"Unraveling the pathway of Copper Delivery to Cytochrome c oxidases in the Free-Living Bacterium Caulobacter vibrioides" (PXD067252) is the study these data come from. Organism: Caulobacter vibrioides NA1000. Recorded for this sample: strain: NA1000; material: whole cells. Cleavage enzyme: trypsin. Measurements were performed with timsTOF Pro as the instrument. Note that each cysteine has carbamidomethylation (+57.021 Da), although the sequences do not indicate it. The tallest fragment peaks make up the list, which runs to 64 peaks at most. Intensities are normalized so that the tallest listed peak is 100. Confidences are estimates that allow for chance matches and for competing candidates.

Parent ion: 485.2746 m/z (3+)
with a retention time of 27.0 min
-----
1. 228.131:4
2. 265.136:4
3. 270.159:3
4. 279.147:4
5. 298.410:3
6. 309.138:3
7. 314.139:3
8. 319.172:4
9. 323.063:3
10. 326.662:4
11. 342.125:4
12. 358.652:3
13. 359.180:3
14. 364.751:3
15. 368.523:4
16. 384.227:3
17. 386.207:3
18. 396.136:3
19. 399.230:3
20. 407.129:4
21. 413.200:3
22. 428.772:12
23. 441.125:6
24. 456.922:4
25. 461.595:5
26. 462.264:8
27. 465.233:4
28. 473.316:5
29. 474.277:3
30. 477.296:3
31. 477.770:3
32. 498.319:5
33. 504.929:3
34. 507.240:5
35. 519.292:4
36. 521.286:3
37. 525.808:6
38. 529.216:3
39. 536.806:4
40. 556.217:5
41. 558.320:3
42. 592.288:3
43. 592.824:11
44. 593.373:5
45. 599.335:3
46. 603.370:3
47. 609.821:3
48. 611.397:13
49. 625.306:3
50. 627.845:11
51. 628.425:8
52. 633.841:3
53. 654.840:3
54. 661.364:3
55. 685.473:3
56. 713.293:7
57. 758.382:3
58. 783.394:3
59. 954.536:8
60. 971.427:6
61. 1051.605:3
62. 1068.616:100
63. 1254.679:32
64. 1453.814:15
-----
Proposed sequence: AKADPDEVLALRR [0.90]
Chemical formula: C62H108N20O20
Monoisotopic mass: 1452.8049 Da
Precursor error: -2.0 ppm
Share of listed intensity explained: 53%
Bond coverage: 5 of 12
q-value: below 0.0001
Protein match: Lumazine-binding domain protein (CCNA_00889, A0A0H3C5U5)
Order not shown by the fragments: A3-D4, P5-D6, E7-V8, L9-R13
Fragment matches: b4 386.207, y7++ 428.772, y12+++ 461.595, y8-NH3++ 477.770, y4-NH3 498.319, y9-H2O++ 525.808, y5-NH3 611.397, y11++ 627.845, y5 628.425, y8-NH3 954.536, y9 1068.616, y11 1254.679, precursor 1453.814